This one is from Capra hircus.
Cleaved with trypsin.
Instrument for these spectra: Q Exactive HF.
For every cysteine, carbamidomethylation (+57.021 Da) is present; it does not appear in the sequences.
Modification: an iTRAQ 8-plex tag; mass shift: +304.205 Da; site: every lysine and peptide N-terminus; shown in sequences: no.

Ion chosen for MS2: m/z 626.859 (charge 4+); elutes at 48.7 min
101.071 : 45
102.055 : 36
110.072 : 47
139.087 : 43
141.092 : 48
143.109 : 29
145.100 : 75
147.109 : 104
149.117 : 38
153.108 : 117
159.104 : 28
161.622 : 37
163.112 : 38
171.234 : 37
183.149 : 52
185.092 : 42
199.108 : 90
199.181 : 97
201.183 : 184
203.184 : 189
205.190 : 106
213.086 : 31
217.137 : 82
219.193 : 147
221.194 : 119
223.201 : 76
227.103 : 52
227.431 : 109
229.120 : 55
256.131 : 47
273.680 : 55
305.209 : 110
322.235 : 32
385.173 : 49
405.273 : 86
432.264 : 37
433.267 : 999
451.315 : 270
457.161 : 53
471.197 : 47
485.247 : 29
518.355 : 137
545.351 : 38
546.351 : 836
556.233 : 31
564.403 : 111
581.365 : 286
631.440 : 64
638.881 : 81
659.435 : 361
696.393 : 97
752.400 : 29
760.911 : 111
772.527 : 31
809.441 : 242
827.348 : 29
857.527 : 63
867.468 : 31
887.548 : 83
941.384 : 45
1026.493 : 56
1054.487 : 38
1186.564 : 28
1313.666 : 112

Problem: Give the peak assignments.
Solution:
* 101.071 = imm(Q)
* 102.055 = imm(E)
* 185.092 = internal-DP-CO
* 199.108 = internal-PE-CO
* 213.086 = internal-DP
* 227.103 = internal-PE
* 229.120 = internal-ID
* 305.209 = tag ion
* 405.273 = a1
* 433.267 = b1
* 451.315 = y1
* 485.247 = internal-VRDN
* 518.355 = a2
* 546.351 = b2
* 564.403 = y2
* 581.365 = y7^2
* 631.440 = a3
* 638.881 = y8^2
* 659.435 = b3
* 696.393 = y9^2
* 752.400 = y10-NH3^2
* 760.911 = y10^2
* 772.527 = b4
* 809.441 = y11^2
* 887.548 = b5

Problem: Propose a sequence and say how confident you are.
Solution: QLLIDPEDDVRDNILK
Estimated confidence: high

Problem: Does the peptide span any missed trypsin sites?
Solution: 1 altogether: after R11.

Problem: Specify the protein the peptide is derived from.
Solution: Cadherin-2 (CDH2, A0A452F6C4), residues 757 to 772 (not unique: other genes encoding it, 10).

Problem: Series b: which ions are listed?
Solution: b1, b2, b3, b4 and b5.

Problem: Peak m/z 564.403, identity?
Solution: The signal at m/z 564.403 is annotated y2: the last 2 residues (LK), charge 1+.